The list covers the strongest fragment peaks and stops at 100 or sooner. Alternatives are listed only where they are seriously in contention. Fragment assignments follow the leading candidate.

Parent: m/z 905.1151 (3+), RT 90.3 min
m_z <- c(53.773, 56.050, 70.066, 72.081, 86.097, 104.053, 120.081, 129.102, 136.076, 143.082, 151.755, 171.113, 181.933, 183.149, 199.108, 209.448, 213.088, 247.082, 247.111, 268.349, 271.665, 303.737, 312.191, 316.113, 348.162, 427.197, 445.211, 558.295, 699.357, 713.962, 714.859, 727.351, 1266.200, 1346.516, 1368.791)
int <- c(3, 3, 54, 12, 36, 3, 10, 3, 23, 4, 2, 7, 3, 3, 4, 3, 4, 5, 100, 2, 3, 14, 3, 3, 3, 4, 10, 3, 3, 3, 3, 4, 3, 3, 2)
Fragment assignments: 247.111 y(2) +PM; 348.162 y(3) +T; 445.211 y(4) +P; 558.295 y(5) +L; 143.082 b(2) +AA; 427.197 y(4)-H2O; 171.113 int LG; 199.108 int PT; 312.191 int LPT; 316.113 int ADE; 70.066 immonium P; 72.081 immonium V; 86.097 immonium L/I; 104.053 immonium M; 120.081 immonium F; 136.076 immonium Y
Putative peptide: AAADELGVPLFSYIGGMNSYVLPTPM, 0.60

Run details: Sample organism: Fructobacillus tropaeoli. The study examines how the lactic acid bacterium Fructobacillus tropaeoli CRL 2034 makes selenoproteins. Cells were grown with 0 or 5 ppm selenium, and their cell-free extracts were separated by size-exclusion chromatography with selenium detection by ICP-MS. The main selenium peak was then digested and analysed by shotgun proteomics. Recorded for this sample: strain: CRL 2034; material: cell-free extract; medium: MRSf; time: 24 h growth; extract: size-exclusion chromatography selenium peak fraction, trypsin digest. enzyme=trypsin. Peptides were fragmented with HCD and the spectra were recorded on Q Exactive HF.